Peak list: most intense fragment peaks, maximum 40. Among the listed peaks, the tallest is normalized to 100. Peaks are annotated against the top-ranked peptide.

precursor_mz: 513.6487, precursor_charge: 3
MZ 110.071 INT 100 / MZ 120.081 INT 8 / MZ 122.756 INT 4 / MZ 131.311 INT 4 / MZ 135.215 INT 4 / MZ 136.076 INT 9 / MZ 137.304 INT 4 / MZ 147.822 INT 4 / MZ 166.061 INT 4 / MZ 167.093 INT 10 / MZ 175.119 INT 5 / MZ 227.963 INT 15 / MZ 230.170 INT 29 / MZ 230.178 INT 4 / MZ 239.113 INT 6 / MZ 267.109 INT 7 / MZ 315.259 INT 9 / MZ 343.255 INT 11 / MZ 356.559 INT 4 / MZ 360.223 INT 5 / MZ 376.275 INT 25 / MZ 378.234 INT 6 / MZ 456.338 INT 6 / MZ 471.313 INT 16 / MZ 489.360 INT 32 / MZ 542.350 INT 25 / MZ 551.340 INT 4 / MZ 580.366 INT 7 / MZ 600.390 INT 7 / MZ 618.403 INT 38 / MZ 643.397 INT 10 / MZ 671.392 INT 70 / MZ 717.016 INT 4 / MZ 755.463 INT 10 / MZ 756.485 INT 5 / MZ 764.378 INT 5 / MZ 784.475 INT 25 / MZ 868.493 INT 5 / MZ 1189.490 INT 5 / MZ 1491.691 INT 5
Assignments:
  110.07 imm H
  671.39 b4
  618.40 y3
  489.36 y2
  230.17 whole tag
  784.48 b5
  376.28 y1
  542.35 b3
  471.31 b2
  343.26 b1
  755.46 y4
  643.40 a4
  315.26 a1
  600.39 y3-H2O
  267.11 int HE
  239.11 int HE-CO
  378.23 y4^2
  756.49 a5
First choice: [TMT6plex]-LQAEIHELK[TMT6plex]
Certainty: very strong
Mods: a TMT 6/10/11-plex tag on the N-terminus and a TMT 6/10/11-plex tag on K9 | Elemental formula: C64[13C]8H121N15[15N]2O19 | Theoretical neutral mass: 1537.9234 Da | Precursor error: +0.6 ppm | Share of listed intensity explained: 77% | Backbone bonds with an ion: 8 of 8 | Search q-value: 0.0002 | Observed mass: 1537.924 Da | Order taken from the database: none

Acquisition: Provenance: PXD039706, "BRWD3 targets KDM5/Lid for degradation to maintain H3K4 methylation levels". The biological source of the sample is Drosophila melanogaster. Conditions of this sample: material: embryos; time: 18-24 h after egg laying; extract: anti-HA immunoprecipitation; mixed conditions: BRWD3-HA IP and Oregon-R control IP, 3 replicates each. Digestion was done with trypsin. Mass spectrometer: Orbitrap Fusion. Fragmentation method: HCD.